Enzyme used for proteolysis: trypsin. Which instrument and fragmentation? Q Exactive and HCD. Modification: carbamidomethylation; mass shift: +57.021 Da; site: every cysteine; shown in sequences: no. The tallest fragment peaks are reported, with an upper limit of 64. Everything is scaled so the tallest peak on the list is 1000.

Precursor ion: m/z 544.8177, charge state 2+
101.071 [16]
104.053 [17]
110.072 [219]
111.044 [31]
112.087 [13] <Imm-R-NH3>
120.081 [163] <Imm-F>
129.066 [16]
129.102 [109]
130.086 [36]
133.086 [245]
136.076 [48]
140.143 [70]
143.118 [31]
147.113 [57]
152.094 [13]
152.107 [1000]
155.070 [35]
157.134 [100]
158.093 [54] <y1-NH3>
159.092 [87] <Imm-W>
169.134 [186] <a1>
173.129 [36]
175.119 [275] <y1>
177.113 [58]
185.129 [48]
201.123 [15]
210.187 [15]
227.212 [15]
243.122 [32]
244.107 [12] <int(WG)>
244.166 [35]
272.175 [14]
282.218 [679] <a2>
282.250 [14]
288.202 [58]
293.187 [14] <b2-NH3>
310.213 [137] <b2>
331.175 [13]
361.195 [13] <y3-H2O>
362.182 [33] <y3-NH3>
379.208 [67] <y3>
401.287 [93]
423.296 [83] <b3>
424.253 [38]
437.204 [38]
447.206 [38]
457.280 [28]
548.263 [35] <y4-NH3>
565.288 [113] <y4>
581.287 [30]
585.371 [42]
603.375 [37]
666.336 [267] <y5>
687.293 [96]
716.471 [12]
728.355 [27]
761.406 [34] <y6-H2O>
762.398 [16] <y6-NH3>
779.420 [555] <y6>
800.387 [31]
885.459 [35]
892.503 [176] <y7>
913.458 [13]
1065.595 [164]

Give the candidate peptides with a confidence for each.
K[Crotonyl]LLTWGFR, probability 99%

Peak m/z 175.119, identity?
The m/z 175.119 peak is y1, meaning the last residue (R), charge 1+.

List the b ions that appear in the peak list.
b2 and b3.

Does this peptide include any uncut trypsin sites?
None present.

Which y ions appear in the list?
y1, y3, y4, y5, y6 and y7.